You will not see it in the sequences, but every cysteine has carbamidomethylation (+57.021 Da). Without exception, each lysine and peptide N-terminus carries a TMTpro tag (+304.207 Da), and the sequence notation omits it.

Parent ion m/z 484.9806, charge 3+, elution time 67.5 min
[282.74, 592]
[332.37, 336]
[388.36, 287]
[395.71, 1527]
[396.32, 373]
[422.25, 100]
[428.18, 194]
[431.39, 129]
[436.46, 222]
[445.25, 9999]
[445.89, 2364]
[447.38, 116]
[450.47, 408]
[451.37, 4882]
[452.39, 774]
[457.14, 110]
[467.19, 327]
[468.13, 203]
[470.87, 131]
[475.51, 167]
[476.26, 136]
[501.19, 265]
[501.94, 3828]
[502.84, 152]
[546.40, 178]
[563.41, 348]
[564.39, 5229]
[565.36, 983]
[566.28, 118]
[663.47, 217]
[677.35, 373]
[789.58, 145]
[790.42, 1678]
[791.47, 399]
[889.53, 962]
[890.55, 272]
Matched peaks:
445.25  b_6++
564.39  y_2+
451.37  y_1+
501.94  b_7++
790.42  b_5+
395.71  b_5++
565.36  y_2+ isotope
889.53  b_6+
452.39  y_1+ isotope
282.74  y_2++
791.47  b_5+ isotope
677.35  b_4+
332.37  y_3++
890.55  b_6+ isotope
436.46  b_6-H2O++
663.47  y_3+
Rank 1: GISDLVLK, probability 0.99
PTMs: only the fixed ones; Formula: C54[13C]14H119N11[15N]4O18; Calculated mass: 1451.9209 Da; Share of listed intensity explained: 84%; Bonds covered: 4 of 7; Protein match: ATP-binding cassette sub-family D member 3 (ABCD3, P28288); Organism: Homo sapiens; Neutral mass: 1451.920 Da; Order not shown by the fragments: G1-D4

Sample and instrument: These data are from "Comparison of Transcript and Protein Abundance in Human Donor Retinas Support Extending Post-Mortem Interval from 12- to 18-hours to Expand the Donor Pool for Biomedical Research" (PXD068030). organism=Homo sapiens. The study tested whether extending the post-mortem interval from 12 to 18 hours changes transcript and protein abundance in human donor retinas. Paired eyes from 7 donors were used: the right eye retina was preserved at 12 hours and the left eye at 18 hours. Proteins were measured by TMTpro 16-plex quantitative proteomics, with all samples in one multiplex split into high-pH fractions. Sample details: material: retina (macular punch inferior to fovea); mixed in multiplex: post-mortem interval 12 h and 18 h, 7 donors; fraction: high pH fraction 31% acetonitrile. The peptides result from digestion with trypsin. How were the spectra acquired? On Orbitrap Eclipse, using CID. Expect fragment mass errors of up to 0.5 m/z.